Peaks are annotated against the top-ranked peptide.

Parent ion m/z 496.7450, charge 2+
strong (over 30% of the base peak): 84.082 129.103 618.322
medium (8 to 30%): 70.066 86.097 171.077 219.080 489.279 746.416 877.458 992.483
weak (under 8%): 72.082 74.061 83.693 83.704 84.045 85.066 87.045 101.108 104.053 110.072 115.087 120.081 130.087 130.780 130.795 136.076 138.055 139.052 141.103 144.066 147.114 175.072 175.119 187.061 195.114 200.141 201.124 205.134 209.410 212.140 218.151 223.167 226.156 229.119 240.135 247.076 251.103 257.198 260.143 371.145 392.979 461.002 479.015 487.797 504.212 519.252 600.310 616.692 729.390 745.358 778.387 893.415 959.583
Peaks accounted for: Imm-K-NH3 84.082; y5 618.322; y6 746.416; prec 992.483; y4 489.279; y7 877.458; a2 219.080; Imm-E-H2O 84.045; y6-NH3 729.390; Imm-V 72.082; Imm-M 104.053; Imm-K 101.108; b4 504.212; y2-NH3 229.119; b2 247.076; y5-H2O 600.310
Proposed peptide: DMKESRQV (firm, 99%)
Modifications: none; Chemical formula: C39H69N13O15S; Monoisotopic mass: 991.4757 Da; Mass error: -0.2 ppm; Matched intensity: 53%; Bonds covered: 4 of 7; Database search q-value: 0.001; Protein's organism: Homo sapiens

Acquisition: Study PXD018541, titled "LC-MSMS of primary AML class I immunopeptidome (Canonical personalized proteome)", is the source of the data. The sample comes from Homo sapiens. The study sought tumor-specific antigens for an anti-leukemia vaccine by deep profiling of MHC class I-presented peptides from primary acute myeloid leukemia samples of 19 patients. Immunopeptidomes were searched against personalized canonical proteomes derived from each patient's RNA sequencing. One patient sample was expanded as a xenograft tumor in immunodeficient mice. Sample details: material: leukemic blasts; clinical group: acute myeloid leukemia; extract: MHC class I peptides. Undigested sample; no protease applied. What were the spectra measured on? Q Exactive HF.